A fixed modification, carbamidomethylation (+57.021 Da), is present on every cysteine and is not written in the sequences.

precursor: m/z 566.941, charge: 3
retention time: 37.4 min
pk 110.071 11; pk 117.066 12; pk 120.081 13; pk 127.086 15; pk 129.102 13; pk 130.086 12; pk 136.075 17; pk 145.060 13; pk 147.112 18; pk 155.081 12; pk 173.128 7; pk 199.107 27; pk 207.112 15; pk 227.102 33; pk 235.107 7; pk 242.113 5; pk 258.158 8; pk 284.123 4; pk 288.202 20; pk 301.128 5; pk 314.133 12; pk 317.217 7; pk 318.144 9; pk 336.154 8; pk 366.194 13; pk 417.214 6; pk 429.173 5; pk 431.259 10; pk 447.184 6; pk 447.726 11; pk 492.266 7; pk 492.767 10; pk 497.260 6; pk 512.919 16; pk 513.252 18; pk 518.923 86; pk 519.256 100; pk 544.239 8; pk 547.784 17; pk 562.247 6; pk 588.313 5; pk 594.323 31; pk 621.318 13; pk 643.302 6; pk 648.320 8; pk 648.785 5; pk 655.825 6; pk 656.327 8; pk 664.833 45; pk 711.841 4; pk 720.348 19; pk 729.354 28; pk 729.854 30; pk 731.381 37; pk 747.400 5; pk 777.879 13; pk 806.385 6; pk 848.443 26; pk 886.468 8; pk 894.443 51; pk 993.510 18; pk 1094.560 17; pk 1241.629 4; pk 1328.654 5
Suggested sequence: SGPESFTVYHYNGLK
Chance of being right: 99%
Modified residues: none | Molecular formula: C78H111N19O24 | Calculated monoisotopic mass: 1697.8049 Da | Share of listed intensity explained: 83% | Bonds covered: 13 of 14 | From protein: Ubiquitin carboxyl-terminal hydrolase MINDY-3 (MINDY3, Q9H8M7) | Protein positions: 375-389 | Protein's organism: Homo sapiens | Neutral mass: 1697.801 Da | Stretches of unproven order: G13-L14
What each peak is:
y1 147.112
y3 317.217
y4 431.259
y5 594.323
y6 731.381
y6 2+ 366.194
y7 894.443
y7 2+ 447.726
y8 993.510
y8 2+ 497.260
y9 1094.560
y9 2+ 547.784
y10 1241.629
y10 2+ 621.318
y11 1328.654
y11 2+ 664.833
y12 2+ 729.354
y13 2+ 777.879
y13 3+ 518.923
y14 2+ 806.385
b2 145.060
b3 242.113
y1-H2O 129.102
y1-NH3 130.086
y11-H2O 2+ 655.825
y12-H2O 2+ 720.348
b10-H2O 2+ 544.239
a2 117.066
internal GP-CO 127.086
internal GP 155.081
internal PE-CO 199.107
internal SF-CO 207.112
internal PE 227.102
internal SF 235.107
internal GPE 284.123
internal YH 301.128
internal PES 314.133
internal SFT-H2O 318.144
internal SFT 336.154
internal PESFT 562.247
immonium H 110.071
immonium F 120.081
immonium Y 136.075
y13 3+ M+1 519.256
y11-H2O 2+ M+1 656.327
y12 2+ M+1 729.854

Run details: The sample derives from Homo sapiens. These are HCD spectra.